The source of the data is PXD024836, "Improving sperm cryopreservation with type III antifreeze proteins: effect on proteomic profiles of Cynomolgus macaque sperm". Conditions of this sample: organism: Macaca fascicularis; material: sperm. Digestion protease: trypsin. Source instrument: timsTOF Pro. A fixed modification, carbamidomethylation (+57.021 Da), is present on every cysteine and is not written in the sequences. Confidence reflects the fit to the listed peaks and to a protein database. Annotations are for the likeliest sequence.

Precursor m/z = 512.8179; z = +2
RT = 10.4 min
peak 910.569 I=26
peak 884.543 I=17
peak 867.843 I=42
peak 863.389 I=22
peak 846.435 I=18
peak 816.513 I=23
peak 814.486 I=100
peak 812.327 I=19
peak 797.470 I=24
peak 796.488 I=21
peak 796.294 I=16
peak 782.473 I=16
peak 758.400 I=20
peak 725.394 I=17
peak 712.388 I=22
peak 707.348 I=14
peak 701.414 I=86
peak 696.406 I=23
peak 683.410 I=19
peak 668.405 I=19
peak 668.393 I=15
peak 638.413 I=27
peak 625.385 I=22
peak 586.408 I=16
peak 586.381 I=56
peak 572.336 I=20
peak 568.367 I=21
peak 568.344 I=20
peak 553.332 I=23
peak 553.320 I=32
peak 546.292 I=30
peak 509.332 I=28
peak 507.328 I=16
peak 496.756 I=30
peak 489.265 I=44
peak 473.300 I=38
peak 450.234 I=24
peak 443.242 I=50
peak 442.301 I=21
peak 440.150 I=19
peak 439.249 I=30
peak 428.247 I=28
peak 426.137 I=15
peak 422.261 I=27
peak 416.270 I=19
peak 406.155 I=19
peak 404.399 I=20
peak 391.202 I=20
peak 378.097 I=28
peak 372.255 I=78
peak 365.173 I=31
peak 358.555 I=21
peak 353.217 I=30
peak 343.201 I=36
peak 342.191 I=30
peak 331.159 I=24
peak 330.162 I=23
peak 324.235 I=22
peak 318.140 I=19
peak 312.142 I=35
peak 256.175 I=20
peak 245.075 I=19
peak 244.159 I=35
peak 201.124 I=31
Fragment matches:
244.159,y(2)
372.255,y(3)
473.300,y(4)
586.381,y(5)
701.414,y(6)
814.486,y(7)
439.249,b(4)
568.367,y(5)-H2O
796.488,y(7)-H2O
797.470,y(7)-NH3
330.162,int. DIT
443.242,int. LDIT
Candidate: PILDITKPK, 98%
Precursor mass error: -11.3 ppm
Share of listed intensity explained: 32%
Cleavages seen: 6 of 8
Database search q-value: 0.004
Measured neutral mass: 1023.621 Da
Residues whose order the peaks leave open: P1-I2, P8-K9